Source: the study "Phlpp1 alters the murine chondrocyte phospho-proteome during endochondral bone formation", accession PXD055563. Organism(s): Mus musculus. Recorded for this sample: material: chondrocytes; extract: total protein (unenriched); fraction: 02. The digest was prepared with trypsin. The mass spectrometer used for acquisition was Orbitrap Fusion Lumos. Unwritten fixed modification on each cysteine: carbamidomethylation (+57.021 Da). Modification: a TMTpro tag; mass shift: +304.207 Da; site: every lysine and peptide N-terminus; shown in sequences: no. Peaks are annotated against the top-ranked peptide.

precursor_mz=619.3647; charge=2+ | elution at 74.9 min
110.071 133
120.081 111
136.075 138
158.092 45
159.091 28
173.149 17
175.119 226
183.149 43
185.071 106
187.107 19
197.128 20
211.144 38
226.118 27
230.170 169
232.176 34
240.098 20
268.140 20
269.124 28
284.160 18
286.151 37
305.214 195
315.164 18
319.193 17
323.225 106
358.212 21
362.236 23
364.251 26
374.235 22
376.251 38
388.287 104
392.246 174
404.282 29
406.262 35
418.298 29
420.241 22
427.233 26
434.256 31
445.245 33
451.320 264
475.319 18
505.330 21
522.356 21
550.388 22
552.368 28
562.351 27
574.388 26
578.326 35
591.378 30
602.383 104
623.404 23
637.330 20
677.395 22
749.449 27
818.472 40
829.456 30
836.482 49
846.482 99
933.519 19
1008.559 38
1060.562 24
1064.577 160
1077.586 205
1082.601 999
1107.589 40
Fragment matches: 120.081 -> Imm-F, 158.092 -> y1-NH3, 175.119 -> y1, 286.151 -> y2-NH3, 305.214 -> cleaved tag, 315.164 -> SVQ internal, 358.212 -> PLF internal, 364.251 -> a1, 392.246 -> b1, 445.245 -> PLFS internal, 574.388 -> a3, 602.383 -> b3, 749.449 -> b4, 818.472 -> b5-H2O, 829.456 -> y7-NH3, 836.482 -> b5, 846.482 -> y7
What it could be:
- SPLFSVQR 98%
Chemical formula: C50[13C]7H93N13[15N]2O15
Error: -0.2 ppm
Share of listed intensity explained: 27%
Cleavages seen: 5 of 7
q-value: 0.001
Residues whose order the peaks leave open: P2-L3, V6-Q7